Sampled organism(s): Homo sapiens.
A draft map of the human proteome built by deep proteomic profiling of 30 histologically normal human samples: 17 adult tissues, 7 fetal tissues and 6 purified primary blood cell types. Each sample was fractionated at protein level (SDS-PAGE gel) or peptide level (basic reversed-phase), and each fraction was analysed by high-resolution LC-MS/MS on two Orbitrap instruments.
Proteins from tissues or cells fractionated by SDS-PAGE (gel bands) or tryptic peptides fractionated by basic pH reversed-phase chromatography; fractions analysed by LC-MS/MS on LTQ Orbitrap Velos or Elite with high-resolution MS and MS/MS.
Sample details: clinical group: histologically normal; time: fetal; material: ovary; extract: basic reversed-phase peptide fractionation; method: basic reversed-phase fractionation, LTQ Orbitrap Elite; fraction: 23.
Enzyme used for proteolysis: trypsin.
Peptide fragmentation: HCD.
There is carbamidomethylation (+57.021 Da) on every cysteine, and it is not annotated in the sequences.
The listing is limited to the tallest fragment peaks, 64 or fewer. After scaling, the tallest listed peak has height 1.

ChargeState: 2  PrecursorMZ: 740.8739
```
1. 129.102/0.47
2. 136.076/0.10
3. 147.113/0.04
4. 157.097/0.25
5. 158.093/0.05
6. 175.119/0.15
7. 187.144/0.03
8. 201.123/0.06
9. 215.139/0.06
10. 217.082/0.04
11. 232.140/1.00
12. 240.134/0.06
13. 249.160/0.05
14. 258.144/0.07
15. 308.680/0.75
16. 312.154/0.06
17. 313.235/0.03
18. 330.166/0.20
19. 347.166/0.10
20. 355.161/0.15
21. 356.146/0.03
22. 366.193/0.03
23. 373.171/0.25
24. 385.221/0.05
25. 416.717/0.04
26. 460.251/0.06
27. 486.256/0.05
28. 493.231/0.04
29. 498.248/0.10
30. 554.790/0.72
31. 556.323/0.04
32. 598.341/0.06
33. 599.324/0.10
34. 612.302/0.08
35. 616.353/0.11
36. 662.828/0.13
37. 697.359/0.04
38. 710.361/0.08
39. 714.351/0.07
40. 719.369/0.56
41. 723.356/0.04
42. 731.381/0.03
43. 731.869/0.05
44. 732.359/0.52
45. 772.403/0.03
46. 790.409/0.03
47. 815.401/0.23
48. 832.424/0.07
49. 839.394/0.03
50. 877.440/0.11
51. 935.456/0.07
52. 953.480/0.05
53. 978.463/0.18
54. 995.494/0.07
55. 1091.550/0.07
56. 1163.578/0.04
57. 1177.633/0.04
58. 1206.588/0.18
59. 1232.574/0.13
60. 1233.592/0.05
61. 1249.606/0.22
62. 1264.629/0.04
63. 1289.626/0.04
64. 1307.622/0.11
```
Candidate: [+43.0058]-ITDLYTDLRDGR - low; [+43.0058]-ITDLYTDRLDGR - low
These differ by one swap of neighbours.
Observed mass: 1479.733 Da
Fragment annotation (top candidate): a1 (129.102) | imm Y (136.076) | b1 (157.097) | y1-NH3 (158.093) | y1 (175.119) | internal TD (217.082) | y2 (232.140) | b2-H2O (240.134) | b2 (258.144) | internal TDL-H2O (312.154) | internal TDL (330.166) | y3 (347.166) | b3-H2O (355.161) | y6 2+ (366.193) | b3 (373.171) | internal DLR (385.221) | y7 2+ (416.717) | b4 (486.256) | internal TDLY (493.231) | y8 2+ (498.248) | y9 2+ (554.790) | y5-H2O (598.341) | y5-NH3 (599.324) | y10 2+ (612.302) | y5 (616.353) | y11 2+ (662.828) | y6-NH3 (714.351) | y6 (731.381) | parent-H2O 2+ (731.869) | parent-NH3 2+ (732.359) | y7-NH3 (815.401) | y7 (832.424) | y8 (995.494) | y9-NH3 (1091.550) | b10-NH3 (1232.574) | b10 (1249.606) | y11-NH3 (1307.622)